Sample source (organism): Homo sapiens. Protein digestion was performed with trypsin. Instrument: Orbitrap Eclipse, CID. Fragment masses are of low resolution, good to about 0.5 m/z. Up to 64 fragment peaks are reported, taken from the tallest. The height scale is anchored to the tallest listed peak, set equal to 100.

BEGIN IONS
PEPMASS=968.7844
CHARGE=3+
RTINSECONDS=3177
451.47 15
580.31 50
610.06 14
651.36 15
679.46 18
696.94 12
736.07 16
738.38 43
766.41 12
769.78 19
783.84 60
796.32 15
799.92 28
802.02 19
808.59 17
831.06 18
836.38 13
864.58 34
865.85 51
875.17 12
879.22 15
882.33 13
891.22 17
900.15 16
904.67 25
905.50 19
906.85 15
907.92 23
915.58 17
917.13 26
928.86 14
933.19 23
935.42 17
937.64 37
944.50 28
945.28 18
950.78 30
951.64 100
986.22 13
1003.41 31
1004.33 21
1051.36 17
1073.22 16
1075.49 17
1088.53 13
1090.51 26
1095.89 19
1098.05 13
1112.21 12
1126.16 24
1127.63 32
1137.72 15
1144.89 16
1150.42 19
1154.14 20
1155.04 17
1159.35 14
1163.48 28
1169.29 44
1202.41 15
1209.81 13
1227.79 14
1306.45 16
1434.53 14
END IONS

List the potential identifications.
NQSEEQSEASSEQLDQFTQSAEK(tmtpro)
Match confidence: near certain, 99%

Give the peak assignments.
y14²⁺ at 951.64; y2 at 580.31; y4 at 738.38; y12²⁺ at 864.58; b20²⁺ at 1127.63; b9 at 1003.41; y11²⁺ at 799.92; b10 at 1090.51; y13²⁺ at 907.92; b9+i at 1004.33; b21-H2O²⁺ at 1154.14; y9²⁺ at 679.46; y16²⁺ at 1051.36; b12 at 1306.45; y10²⁺ at 736.07; y3 at 651.36; y1 at 451.47; b13 at 1434.53; y18²⁺ or b11-H2O at 1159.35; b22²⁺ at 1227.79

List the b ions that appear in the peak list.
b9, b10, b12, b13, b20 and b22.

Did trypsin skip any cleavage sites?
Missed sites: 0.